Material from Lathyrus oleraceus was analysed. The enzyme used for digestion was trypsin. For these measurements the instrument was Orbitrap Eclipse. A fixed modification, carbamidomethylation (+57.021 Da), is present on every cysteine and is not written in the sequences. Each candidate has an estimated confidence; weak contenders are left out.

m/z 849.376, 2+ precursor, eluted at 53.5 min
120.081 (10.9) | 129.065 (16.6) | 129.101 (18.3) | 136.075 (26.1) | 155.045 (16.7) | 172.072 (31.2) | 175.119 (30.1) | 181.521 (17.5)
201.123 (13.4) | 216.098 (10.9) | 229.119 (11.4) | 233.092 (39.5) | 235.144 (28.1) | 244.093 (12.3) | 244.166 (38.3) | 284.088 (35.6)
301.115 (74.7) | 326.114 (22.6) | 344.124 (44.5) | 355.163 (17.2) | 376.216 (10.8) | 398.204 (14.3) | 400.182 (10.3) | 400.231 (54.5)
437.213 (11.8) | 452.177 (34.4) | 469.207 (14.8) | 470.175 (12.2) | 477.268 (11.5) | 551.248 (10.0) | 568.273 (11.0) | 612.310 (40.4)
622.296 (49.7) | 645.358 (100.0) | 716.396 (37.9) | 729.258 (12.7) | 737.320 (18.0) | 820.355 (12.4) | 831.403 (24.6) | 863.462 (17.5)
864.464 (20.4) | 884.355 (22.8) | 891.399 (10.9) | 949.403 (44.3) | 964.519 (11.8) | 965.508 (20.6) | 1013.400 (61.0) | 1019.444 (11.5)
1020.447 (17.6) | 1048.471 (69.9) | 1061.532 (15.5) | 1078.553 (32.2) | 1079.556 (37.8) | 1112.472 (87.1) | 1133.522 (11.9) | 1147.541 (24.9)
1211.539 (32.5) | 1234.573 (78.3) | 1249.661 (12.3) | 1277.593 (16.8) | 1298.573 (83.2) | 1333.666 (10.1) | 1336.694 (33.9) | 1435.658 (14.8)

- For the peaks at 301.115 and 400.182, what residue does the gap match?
  The match is valine (V): gap 99.067, residue mass 99.068.

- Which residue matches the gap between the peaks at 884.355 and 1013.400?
  The difference is 129.045, which corresponds to glutamate (E), residue mass 129.043.

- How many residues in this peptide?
  Length: 15 residues.

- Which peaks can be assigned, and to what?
  175.119,y(1)
437.213,y(3)
622.296,y(5)
737.320,y(6)
884.355,y(7)
1013.400,y(8)
1112.472,y(9)
1211.539,y(10)
1298.573,y(11)
172.072,b(2)
301.115,b(3)
400.182,b(4)
820.355,y(7)-CH4SO
949.403,y(8)-CH4SO
1048.471,y(9)-CH4SO
1147.541,y(10)-CH4SO
1234.573,y(11)-CH4SO
155.045,b(2)-NH3
284.088,b(3)-NH3
469.207,b(5)-H2O
568.273,b(6)-H2O
120.081,imm F

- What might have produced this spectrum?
  GNEVSVVEM[Oxidation]DGQFDR
Confidence in the match: 0.99

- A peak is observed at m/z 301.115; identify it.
  The peak at m/z 301.115 comes from b(3), that is, the first 3 residues (GNE), charge 1+.